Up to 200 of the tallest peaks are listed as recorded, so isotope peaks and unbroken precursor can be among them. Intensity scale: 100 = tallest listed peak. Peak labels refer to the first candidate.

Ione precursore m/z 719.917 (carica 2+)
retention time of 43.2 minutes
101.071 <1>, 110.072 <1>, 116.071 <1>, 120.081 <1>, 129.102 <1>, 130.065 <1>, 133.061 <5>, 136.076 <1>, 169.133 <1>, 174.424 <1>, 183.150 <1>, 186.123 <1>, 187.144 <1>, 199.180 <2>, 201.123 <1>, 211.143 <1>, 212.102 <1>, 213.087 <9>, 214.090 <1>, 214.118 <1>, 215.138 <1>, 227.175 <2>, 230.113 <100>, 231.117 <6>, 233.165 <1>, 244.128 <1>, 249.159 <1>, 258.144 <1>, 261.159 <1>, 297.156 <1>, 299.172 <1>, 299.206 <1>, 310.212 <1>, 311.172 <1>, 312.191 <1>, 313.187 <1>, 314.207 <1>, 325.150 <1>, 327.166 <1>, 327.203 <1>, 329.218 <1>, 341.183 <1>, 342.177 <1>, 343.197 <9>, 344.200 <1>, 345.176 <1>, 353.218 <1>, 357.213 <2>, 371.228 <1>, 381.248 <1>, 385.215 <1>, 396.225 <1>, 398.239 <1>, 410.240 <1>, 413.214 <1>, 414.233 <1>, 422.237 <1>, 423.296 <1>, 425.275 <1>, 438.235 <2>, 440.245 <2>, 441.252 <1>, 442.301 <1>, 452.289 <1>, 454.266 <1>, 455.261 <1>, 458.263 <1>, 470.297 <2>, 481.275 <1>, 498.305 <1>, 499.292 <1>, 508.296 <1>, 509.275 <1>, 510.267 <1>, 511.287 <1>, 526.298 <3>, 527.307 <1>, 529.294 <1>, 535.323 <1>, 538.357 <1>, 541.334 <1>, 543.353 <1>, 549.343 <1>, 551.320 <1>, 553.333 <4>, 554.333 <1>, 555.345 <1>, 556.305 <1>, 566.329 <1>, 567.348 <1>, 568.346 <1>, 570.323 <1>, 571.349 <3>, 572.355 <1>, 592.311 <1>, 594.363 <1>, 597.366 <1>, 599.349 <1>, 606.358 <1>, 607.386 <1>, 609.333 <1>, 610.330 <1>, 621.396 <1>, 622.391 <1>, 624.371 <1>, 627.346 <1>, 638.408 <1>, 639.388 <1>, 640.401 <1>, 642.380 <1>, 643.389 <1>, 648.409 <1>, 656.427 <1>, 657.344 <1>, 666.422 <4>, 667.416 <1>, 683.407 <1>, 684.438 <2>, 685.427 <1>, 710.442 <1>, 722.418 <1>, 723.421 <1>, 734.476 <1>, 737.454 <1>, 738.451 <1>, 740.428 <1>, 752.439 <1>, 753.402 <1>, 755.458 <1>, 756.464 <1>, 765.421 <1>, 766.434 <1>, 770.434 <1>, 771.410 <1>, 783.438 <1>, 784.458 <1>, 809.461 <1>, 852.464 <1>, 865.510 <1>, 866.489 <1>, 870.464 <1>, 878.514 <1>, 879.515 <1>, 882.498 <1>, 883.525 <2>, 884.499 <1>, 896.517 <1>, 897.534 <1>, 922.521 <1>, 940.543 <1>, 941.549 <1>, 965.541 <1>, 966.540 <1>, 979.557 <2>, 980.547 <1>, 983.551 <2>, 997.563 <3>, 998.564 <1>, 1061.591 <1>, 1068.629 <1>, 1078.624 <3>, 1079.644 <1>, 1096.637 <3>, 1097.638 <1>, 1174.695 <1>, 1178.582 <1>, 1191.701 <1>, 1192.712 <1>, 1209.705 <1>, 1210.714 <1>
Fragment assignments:
- 133.061: y1
- 230.113: y2
- 343.197: y3
- 499.292: y5
- 556.305: y6
- 227.175: b2
- 314.207: b3
- 371.228: b4
- 470.297: b5
- 571.349: b6
- 755.458: b8
- 883.525: b9
- 940.543: b10
- 997.563: b11
- 1096.637: b12
- 212.102: y2-H2O
- 213.087: y2-NH3
- 353.218: b4-H2O
- 452.289: b5-H2O
- 553.333: b6-H2O
- 666.422: b7-H2O
- 737.454: b8-H2O
- 865.510: b9-H2O
- 866.489: b9-NH3
- 979.557: b11-H2O
- 980.547: b11-NH3
- 1078.624: b12-H2O
- 1191.701: b13-H2O
- 199.180: a2
- 442.301: a5
- 543.353: a6
- 183.150: LP-CO internal
- 187.144: TI-CO internal
- 201.123: LS internal
- 211.143: LP internal
- 214.118: GGV internal
- 215.138: TI internal
- 244.128: SGV internal
- 258.144: LSG internal
- 310.212: VLP internal
- 313.187: IAQ internal
- 327.203: GGVL internal
- 342.177: QGGV internal
- 345.176: SGVT internal
- 357.213: LSGV internal
- 414.233: TIAQ internal
- 101.071: imm Q
- 214.090: y2-NH3 iso1
- 231.117: y2 iso1
- 344.200: y3 iso1
- 554.333: b6-H2O iso1
- 572.355: b6 iso1
- 738.451: b8-H2O iso1
- 756.464: b8 iso1
- 941.549: b10 iso1
- 998.564: b11 iso1
- 1097.638: b12 iso1
- 1192.712: b13-H2O iso1
Candidates, best first:
- LLSGVTIAQGGVLPN: firm, 99%
Modified residues: none
Chemical formula: C64H111N17O20
Theoretical neutral mass: 1437.8191 Da
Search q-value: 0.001
Taxon: Nezara viridula
Peptide ends: one end was not made by the enzyme

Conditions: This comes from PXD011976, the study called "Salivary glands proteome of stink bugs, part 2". The sample was taken from Nezara viridula. Conditions of this sample: material: salivary glands; sex and stage: mature female; extract: soluble protein extract, trypsin digest. Enzymatic digestion was performed using trypsin. What were the spectra measured on? Q Exactive Plus.